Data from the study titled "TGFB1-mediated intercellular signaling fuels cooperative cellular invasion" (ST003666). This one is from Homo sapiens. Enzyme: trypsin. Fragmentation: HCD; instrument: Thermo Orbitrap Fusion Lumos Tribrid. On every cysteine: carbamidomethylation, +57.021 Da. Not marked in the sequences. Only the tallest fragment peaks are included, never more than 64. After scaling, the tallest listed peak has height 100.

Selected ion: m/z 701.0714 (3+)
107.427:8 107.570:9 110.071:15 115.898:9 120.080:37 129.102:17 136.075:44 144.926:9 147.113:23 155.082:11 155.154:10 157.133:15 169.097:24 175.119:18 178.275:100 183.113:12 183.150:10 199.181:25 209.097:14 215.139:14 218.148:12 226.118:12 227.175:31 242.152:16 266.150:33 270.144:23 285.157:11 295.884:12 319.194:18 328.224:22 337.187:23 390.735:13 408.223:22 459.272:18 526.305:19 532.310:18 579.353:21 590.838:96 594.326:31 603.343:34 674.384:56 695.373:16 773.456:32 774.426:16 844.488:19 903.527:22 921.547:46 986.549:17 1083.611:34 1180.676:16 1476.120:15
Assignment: LLTPATPGGLPPAAAVAAAAATAK
Est. probability: 0.99
Precursor mass error: -0.9 ppm | Share of listed intensity explained: 61% | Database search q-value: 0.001 | Termini: one end was not made by the enzyme | Order not shown by the fragments: P4-L10
Peak assignments:
107.427 8 ?
107.570 9 ?
110.071 15 ?
115.898 9 ?
120.080 37 ?
129.102 17 y1-H2O
136.075 44 ?
144.926 9 ?
147.113 23 y1
155.082 11 int(PG)
155.154 10 ?
157.133 15 ?
169.097 24 int(PA)
175.119 18 ?
178.275 100 ?
183.113 12 ?
183.150 10 ?
199.181 25 a2
209.097 14 ?
215.139 14 int(LT)
218.148 12 y2
226.118 12 ?
227.175 31 b2
242.152 16 int(AAV)
266.150 33 int(PPA)
270.144 23 int(TPA)
285.157 11 int(AAAA)
295.884 12 ?
319.194 18 y3
328.224 22 b3
337.187 23 int(PPAA)
390.735 13 ?
408.223 22 int(PPAAA)
459.272 18 ?
526.305 19 ?
532.310 18 y6
579.353 21 b6-H2O
590.838 96 y14++
594.326 31 ?
603.343 34 y7
674.384 56 y8
695.373 16 ?
773.456 32 y9
774.426 16 ?
844.488 19 y10
903.527 22 b10-H2O
921.547 46 b10
986.549 17 y12
1083.611 34 y13
1180.676 16 y14
1476.120 15 ?